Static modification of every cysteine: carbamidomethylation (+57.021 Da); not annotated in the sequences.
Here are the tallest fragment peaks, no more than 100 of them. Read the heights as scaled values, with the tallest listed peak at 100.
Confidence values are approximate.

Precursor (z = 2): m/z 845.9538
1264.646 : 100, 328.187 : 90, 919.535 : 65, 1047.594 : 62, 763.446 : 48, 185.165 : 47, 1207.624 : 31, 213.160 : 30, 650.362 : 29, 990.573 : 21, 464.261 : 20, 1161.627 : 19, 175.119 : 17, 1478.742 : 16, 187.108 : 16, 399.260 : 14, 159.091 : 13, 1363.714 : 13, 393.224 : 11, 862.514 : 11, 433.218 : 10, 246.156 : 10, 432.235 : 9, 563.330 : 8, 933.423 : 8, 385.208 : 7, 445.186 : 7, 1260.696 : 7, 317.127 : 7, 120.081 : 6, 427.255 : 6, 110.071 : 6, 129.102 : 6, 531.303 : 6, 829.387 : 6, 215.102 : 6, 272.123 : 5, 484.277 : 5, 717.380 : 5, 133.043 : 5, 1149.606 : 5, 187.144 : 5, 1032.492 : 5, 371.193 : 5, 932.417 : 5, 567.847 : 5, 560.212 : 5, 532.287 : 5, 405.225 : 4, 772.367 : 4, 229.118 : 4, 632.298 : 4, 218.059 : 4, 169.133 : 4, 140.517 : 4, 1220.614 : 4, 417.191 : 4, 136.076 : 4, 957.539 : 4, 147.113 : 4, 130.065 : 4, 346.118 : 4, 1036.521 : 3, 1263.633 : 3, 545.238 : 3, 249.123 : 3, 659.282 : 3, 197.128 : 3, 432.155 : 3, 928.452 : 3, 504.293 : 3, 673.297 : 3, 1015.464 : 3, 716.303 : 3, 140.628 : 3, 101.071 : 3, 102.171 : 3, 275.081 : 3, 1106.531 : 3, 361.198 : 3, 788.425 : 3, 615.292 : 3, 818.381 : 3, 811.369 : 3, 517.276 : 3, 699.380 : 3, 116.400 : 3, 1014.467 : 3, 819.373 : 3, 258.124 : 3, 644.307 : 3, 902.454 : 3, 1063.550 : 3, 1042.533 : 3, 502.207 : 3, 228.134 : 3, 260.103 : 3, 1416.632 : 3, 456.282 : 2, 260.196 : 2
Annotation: 120.081 is imm F, 133.043 is imm C(cam), 175.119 is y1, 185.165 is a2, 187.108 is int(SV), 213.160 is b2, 215.102 is int(DV), 218.059 is int(GC), 228.134 is int(AGV), 229.118 is int(LD), 246.156 is y2, 272.123 is int(DVG), 275.081 is int(GCG), 317.127 is int(VGC), 328.187 is b3, 346.118 is int(GCGA), 385.208 is int(LDVG), 393.224 is y3, 399.260 is a4, 427.255 is b4, 432.155 is int(DVGC), 456.282 is a5, 464.261 is y4, 484.277 is b5, 563.330 is y5, 644.307 is b6, 650.362 is y6, 763.446 is y7, 772.367 is b8, 811.369 is b9-H2O, 829.387 is b9, 862.514 is y8, 919.535 is y9, 928.452 is b10, 990.573 is y10, 1047.594 is y11, 1207.624 is y12, 1264.646 is y13, 1363.714 is y14, 1478.742 is y15
Peptide candidates:
#1 VLDVGCGAGVLSVAFAR 99%
PTMs: only the fixed ones | Formula: C74H123N21O22S | Calculated monoisotopic mass: 1689.8872 Da | Intensity explained: 74% | Bonds covered: 15 of 16 | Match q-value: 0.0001 | Order not shown by the fragments: V1-L2

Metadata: Proteins were cut into peptides with trypsin. The fragmentation method was HCD, and the measurements were made on Orbitrap Exploris 480.